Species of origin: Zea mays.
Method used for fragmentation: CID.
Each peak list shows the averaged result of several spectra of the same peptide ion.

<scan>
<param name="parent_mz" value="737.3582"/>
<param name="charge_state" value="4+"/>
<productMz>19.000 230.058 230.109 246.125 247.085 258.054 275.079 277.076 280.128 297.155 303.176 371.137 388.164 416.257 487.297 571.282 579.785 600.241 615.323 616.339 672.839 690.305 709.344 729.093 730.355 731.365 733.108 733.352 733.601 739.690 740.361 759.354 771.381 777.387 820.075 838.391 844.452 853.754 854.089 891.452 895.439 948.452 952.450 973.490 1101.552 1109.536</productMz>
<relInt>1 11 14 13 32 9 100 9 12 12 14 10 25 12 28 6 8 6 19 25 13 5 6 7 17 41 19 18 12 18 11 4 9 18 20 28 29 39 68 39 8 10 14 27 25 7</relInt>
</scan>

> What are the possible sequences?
{"NC(cam)LTQLNAKDITDDDKQELDEALQR": 0.99}

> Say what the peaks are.
int TQ = 230.109, a2 = 247.085, b2-NH3 = 258.054, b2 = 275.079, y2 = 303.176, b3-NH3 = 371.137, b3 = 388.164, y3 = 416.257, y4 = 487.297, b10^2+ = 579.785, b5-NH3 = 600.241, y10^2+ = 615.323, y5 = 616.339, y11^2+ = 672.839, b6 = 730.355, y6 = 731.365, p-NH3^4+ = 733.108, p-NH3^4+ M+1 = 733.352, p-NH3^4+ M+2 = 733.601, y19^3+ = 739.690, y20^3+ = 777.387, y21^3+ = 820.075, y14^2+ = 838.391, y7 = 844.452, y22^3+ = 853.754, y22^3+ M+1 = 854.089, y23^3+ = 891.452, y16^2+ = 952.450, y8 = 973.490, y9 = 1101.552

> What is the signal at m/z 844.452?
The peak at m/z 844.452 is assigned to y7, which represents the last 7 residues (LDEALQR), charge 1+.

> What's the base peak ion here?
Identity of m/z 275.079: b2 - the first 2 residues (NC), charge 1+.